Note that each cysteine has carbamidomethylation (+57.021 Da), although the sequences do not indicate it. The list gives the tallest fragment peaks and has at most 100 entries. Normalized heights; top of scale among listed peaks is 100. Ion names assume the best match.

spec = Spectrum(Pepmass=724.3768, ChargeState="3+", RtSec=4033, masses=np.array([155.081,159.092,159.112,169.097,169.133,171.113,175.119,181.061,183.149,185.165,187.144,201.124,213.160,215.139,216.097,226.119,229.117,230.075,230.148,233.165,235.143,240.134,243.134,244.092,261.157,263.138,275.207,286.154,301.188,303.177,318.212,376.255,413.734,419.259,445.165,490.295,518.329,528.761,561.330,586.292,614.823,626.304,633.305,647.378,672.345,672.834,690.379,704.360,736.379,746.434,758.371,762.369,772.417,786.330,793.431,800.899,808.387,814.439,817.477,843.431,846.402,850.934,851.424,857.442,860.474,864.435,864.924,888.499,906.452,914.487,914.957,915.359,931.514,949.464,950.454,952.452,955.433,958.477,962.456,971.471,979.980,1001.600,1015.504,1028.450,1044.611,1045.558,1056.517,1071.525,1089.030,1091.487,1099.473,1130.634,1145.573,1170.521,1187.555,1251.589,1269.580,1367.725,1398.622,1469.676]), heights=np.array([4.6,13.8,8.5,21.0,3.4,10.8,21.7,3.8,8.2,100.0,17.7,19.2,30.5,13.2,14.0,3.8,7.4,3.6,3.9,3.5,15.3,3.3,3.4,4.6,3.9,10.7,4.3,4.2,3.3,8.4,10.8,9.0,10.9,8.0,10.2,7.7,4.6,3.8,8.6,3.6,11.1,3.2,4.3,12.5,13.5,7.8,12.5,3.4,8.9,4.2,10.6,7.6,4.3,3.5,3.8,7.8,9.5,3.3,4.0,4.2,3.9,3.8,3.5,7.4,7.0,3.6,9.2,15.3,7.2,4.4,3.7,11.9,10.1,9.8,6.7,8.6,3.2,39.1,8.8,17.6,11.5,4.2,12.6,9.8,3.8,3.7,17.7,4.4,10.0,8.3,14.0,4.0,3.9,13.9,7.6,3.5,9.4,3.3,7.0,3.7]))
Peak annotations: -
Leading candidate: unidentified

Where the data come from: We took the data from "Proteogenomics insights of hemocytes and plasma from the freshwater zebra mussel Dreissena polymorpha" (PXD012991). The sample material stems from Dreissena polymorpha. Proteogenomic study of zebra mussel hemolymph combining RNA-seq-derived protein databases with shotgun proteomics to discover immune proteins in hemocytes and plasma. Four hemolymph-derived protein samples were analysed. Proteins were proteolysed with trypsin. For these measurements the instrument was Q Exactive.